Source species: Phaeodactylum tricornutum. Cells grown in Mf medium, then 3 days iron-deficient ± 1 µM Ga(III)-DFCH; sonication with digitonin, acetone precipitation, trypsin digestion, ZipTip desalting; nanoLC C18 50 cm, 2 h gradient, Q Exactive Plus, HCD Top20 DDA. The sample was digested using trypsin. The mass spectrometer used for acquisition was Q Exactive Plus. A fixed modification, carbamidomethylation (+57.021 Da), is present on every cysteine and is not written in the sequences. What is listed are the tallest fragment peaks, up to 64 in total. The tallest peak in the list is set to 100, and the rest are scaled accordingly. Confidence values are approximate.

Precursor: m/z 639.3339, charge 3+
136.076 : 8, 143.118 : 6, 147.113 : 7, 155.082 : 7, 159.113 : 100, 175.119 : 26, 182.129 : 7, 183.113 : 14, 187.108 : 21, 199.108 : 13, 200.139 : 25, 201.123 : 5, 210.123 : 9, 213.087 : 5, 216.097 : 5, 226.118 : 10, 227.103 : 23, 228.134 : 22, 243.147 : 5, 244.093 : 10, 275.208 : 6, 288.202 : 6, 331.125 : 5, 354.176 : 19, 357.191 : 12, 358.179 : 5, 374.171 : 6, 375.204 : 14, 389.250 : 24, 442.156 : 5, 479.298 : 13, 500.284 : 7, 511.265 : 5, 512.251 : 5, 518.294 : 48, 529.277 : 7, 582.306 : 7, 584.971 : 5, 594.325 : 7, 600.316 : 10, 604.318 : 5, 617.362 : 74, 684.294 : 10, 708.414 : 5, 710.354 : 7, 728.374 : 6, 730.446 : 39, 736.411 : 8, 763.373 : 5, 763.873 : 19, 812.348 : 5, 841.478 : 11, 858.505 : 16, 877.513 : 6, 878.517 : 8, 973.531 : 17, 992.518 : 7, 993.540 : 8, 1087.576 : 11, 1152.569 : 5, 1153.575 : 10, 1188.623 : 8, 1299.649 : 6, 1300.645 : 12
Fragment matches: 155.082 = int(PG); 175.119 = y1; 200.139 = a2; 210.123 = b2-H2O; 216.097 = int(TN); 226.118 = int(PGA); 228.134 = b2; 244.093 = int(DQ); 288.202 = y2; 331.125 = int(TND); 354.176 = int(PGAQ); 357.191 = b3-H2O; 358.179 = b3-NH3; 375.204 = b3; 389.250 = y3; 500.284 = y4-H2O; 511.265 = b5-H2O; 512.251 = b5-NH3; 518.294 = y4; 529.277 = b5; 582.306 = b6-H2O; 600.316 = b6; 617.362 = y5; 728.374 = b7; 730.446 = y6; 841.478 = y7-NH3; 858.505 = y7; 973.531 = y8; 1087.576 = y9; 1188.623 = y10
Sequences that fit: {"QVFPGAQTNDQLVETIR": "99%"}
Elemental formula: C83H134N24O28 | Theoretical neutral mass: 1914.9799 Da | Mass error: -0.0 ppm | Cleavages seen: 14 of 16 | Protein's organism: Phaeodactylum tricornutum | Order taken from the database: Q1-V2, P4-G5
Probable co-eluting peptide: SVSDPEFCDGLIDGFKK, charge 3, m/z 638.64; its peaks: 147.113 = y1; 187.108 = b2; 275.208 = y2; 479.298 = y4; 594.325 = y5; 877.513 = y8; 1152.569 = y10; 1299.649 = y11